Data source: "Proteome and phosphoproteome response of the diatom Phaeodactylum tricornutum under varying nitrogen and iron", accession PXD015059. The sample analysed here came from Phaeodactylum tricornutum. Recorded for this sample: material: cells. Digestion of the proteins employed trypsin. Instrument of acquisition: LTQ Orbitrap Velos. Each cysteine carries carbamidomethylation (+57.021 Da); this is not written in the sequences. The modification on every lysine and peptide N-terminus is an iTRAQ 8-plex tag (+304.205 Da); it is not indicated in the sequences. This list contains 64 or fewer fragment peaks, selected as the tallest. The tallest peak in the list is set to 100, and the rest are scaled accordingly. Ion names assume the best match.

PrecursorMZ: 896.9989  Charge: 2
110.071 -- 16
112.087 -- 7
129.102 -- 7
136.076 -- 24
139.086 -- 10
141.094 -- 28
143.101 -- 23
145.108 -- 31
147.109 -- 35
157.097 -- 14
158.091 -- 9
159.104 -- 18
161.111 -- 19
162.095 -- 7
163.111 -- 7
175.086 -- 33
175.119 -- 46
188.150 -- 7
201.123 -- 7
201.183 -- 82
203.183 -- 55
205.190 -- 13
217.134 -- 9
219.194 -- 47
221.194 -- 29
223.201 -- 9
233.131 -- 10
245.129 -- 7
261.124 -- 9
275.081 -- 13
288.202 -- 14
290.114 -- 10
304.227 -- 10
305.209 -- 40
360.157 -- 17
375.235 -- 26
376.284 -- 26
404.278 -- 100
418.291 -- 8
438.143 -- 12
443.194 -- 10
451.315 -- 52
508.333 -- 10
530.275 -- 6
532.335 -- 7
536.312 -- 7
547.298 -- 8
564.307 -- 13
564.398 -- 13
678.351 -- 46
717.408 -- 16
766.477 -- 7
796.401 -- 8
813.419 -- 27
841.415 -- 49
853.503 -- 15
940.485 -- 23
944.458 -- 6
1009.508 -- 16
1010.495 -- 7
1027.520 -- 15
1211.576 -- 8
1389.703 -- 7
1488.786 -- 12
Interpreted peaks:
- 451.315: y1 +K
- 564.398: y2 +I
- 766.477: y3 +W[Oxidation]
- 853.503: y4 +S
- 1389.703: y8
- 404.278: b1 +V
- 564.307: b2 +C
- 678.351: b3 +N
- 841.415: b4 +Y
- 940.485: b5 +V
- 1027.520: b6 +S
- 1009.508: b6-H2O
- 1211.576: b7-H2O
- 376.284: a1
- 536.312: a2
- 813.419: a4
- 438.143: internal-CNY
- 136.076: Y immonium
- 305.209: tag ion
Peptide: VCNYVSW[Oxidation]IK (good)
Share of listed intensity explained: 39% | Bond coverage: 8 of 8 | Protein match: Serine protease 1 (PRSS1, P00760) | Location: 232-240 | Neutral mass: 1791.983 Da | Residues the ladder does not order: none